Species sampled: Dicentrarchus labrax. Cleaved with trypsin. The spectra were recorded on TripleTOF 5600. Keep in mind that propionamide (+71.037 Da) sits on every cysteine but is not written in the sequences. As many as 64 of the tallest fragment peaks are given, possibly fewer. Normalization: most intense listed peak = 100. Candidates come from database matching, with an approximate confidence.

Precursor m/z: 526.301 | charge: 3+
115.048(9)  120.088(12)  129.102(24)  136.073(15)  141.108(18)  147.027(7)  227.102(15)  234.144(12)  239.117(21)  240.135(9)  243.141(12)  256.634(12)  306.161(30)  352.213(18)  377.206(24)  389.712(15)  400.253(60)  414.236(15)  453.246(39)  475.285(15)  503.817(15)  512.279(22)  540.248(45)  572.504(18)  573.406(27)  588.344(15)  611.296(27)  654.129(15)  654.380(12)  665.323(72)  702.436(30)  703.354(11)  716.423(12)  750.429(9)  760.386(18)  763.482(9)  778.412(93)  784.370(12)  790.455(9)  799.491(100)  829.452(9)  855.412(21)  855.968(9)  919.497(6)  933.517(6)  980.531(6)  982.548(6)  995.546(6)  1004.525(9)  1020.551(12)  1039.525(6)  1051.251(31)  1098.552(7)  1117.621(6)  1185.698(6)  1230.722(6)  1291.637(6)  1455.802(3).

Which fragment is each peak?
234.144: y2
573.406: y5
702.436: y6
799.491: y7
400.253: y7++
239.117: b2
453.246: b4
665.323: b6
778.412: b7
389.712: b7++
129.102: y1-H2O
760.386: b7-H2O
227.102: internal PE

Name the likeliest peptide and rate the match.
THITPDLPELLLSK (confidence 0.99)